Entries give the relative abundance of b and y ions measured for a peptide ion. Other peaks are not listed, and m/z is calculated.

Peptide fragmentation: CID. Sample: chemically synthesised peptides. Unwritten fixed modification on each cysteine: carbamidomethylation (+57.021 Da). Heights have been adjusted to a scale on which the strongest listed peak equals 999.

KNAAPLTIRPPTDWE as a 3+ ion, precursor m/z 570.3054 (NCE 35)
241.640: 1 (b5++)
243.145: 4 (b2)
298.182: 6 (b6++)
314.182: 2 (b3)
334.140: 76 (y2)
348.706: 14 (b7++)
385.219: 6 (b4)
405.248: 17 (b8++)
449.167: 19 (y3)
482.272: 12 (b5)
483.298: 512 (b9++)
507.256: 18 (y8++)
550.214: 12 (y4)
557.780: 12 (y9++)
580.351: 1 (b11++)
595.356: 21 (b6)
614.322: 1 (y10++)
630.875: 70 (b12++)
647.267: 3 (y5)
662.848: 3 (y11++)
688.388: 463 (b13++)
696.404: 23 (b7)
698.367: 6 (y12++)
733.886: 4 (y13++)
744.320: 223 (y6)
781.428: 999 (b14++)
809.488: 9 (b8)
900.421: 25 (y7)
965.589: 1 (b9)
1013.505: 5 (y8)
1114.553: 3 (y9)
1227.637: 1 (y10)

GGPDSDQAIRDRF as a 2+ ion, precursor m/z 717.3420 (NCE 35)
322.187: 215 (y2)
327.130: 10 (b4)
389.222: 1 (y6++)
414.162: 13 (b5)
437.214: 44 (y3)
453.251: 753 (y7++)
499.239: 11 (b10++)
510.765: 47 (y8++)
529.189: 46 (b6)
554.281: 999 (y9++)
556.752: 10 (b11++)
593.315: 9 (y4)
611.794: 26 (y10++)
634.803: 175 (b12++)
660.321: 73 (y11++)
706.399: 4 (y5)
728.285: 3 (b8)
777.437: 11 (y6)
841.369: 11 (b9)
905.495: 77 (y7)
997.470: 32 (b10)
1020.522: 6 (y8)
1107.554: 3 (y9)
1112.497: 333 (b11)
1268.598: 1 (b12)

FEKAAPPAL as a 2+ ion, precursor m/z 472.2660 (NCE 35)
203.139: 6 (y2)
277.118: 59 (b2)
300.192: 57 (y3)
322.674: 18 (b6++)
334.211: 1 (y7++)
371.200: 196 (b7++)
397.245: 999 (y4)
406.719: 522 (b8++)
476.250: 4 (b4)
539.319: 17 (y6)
547.287: 689 (b5)
644.340: 62 (b6)
667.414: 110 (y7)
741.393: 13 (b7)
796.456: 10 (y8)
812.430: 193 (b8)

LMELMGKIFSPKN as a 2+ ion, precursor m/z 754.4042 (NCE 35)
245.132: 78 (b2)
261.156: 21 (y2)
353.200: 28 (y6++)
358.208: 8 (y3)
374.174: 25 (b3)
402.211: 15 (b7++)
417.248: 8 (y7++)
445.241: 17 (y4)
487.258: 44 (b4)
511.279: 61 (y9++)
532.288: 35 (b9++)
567.821: 174 (y10++)
592.309: 60 (y5)
618.299: 113 (b5)
624.330: 630 (b11++)
632.342: 345 (y11++)
688.377: 999 (b12++)
697.862: 277 (y12++)
705.393: 75 (y6)
803.415: 64 (b7)
833.488: 48 (y7)
890.509: 28 (y8)
916.499: 22 (b8)
1021.550: 25 (y9)
1063.568: 29 (b9)
1134.634: 153 (y10)
1150.600: 24 (b10)
1247.653: 830 (b11)
1263.677: 181 (y11)
1375.748: 43 (b12)
1394.717: 19 (y12)

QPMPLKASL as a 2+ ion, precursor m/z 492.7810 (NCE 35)
219.134: 218 (y2)
226.119: 6 (b2)
266.179: 7 (y5++)
290.171: 155 (y3)
314.705: 321 (y6++)
348.199: 18 (b6++)
357.159: 115 (b3)
380.225: 455 (y7++)
383.718: 26 (b7++)
418.266: 999 (y4)
427.234: 414 (b8++)
531.350: 40 (y5)
567.296: 5 (b5)
628.403: 752 (y6)
695.391: 20 (b6)
759.443: 138 (y7)
766.428: 9 (b7)
853.460: 167 (b8)
856.496: 9 (y8)

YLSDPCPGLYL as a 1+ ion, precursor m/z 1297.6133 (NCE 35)
479.214: 21 (b4)
562.324: 575 (y5)
576.266: 9 (b5)
722.354: 60 (y6)
736.297: 298 (b6)
819.407: 872 (y7)
833.350: 13 (b7)
890.371: 184 (b8)
934.434: 126 (y8)
1003.455: 839 (b9)
1021.466: 71 (y9)
1134.550: 8 (y10)
1166.519: 999 (b10)

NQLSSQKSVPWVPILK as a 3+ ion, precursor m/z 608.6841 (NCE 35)
187.144: 6 (y3++)
243.109: 50 (b2)
260.197: 10 (y2)
285.205: 6 (y5++)
356.193: 27 (b3)
373.281: 10 (y3)
378.244: 6 (y6++)
426.771: 999 (y7++)
437.225: 48 (b8++)
443.225: 21 (b4)
470.334: 91 (y4)
476.305: 57 (y8++)
486.759: 257 (b9++)
535.285: 60 (b10++)
569.402: 53 (y5)
583.868: 79 (y10++)
628.325: 26 (b11++)
647.898: 16 (y11++)
658.315: 29 (b6)
677.859: 21 (b12++)
691.414: 53 (y12++)
726.386: 26 (b13++)
734.930: 116 (y13++)
755.481: 47 (y6)
782.928: 80 (b14++)
786.410: 31 (b7)
791.472: 335 (y14++)
839.470: 34 (b15++)
852.534: 759 (y7)
855.501: 84 (y15++)
873.442: 43 (b8)
951.603: 10 (y8)
972.511: 298 (b9)
1038.635: 6 (y9)
1069.564: 4 (b10)
1354.711: 1 (b12)
1468.852: 1 (y13)

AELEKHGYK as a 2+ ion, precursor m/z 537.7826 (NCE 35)
201.087: 200 (b2)
286.158: 16 (b5++)
310.176: 87 (y2)
314.171: 205 (b3)
354.687: 19 (b6++)
367.198: 279 (y3)
381.201: 26 (y6++)
437.743: 840 (y7++)
443.214: 261 (b4)
464.730: 72 (b8++)
504.257: 999 (y4)
571.309: 100 (b5)
632.352: 468 (y5)
761.394: 373 (y6)
765.389: 70 (b7)
874.478: 461 (y7)
928.452: 481 (b8)